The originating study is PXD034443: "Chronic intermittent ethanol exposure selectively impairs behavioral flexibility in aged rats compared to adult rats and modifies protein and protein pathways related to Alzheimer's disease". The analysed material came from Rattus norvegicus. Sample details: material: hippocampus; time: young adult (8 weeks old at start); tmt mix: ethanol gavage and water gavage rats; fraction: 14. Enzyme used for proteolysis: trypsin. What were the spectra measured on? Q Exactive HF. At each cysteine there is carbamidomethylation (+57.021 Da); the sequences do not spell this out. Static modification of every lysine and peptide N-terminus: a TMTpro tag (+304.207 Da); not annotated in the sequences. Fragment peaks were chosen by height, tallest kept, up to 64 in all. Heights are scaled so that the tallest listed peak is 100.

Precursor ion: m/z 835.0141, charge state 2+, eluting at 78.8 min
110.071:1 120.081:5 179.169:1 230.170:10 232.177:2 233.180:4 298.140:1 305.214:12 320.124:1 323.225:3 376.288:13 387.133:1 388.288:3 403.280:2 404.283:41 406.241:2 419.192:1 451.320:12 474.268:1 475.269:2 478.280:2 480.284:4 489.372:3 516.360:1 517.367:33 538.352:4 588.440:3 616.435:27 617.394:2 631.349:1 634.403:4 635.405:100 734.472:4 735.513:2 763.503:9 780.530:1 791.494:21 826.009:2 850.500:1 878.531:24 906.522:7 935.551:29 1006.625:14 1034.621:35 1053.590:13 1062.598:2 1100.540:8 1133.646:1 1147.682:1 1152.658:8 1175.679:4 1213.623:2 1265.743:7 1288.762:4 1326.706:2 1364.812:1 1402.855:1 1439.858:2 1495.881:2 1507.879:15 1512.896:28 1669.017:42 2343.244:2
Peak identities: y1 +K (451.320); y2 +S (538.352); y3 +P (635.405); y4 +V (734.472); y5 +G (791.494); y6 +D (906.522); y7 +F (1053.590); y8 +V (1152.658); y9 +I (1265.743); b1 +V (404.283); b2 +I (517.367); b3 +V (616.435); b4 +F (763.503); b5 +D (878.531); b6 +G (935.551); b7 +V (1034.621); y3-H2O (617.394); a1 (376.288); a2 (489.372); a3 (588.440); a4 (735.513); a7 (1006.625); parent-H2O²⁺ (826.009); parent (1669.017); int. FDG (320.124); int. VFDG (419.192); imm(F) (120.081); tag ion (305.214)
Proposed peptides:
1. VIVFDGVPSK - secure
Elemental formula: C66[13C]14H131N13[15N]4O20
Theoretical neutral mass: 1668.0107 Da
Precursor error: +1.7 ppm
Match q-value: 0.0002
Taxon: Rattus norvegicus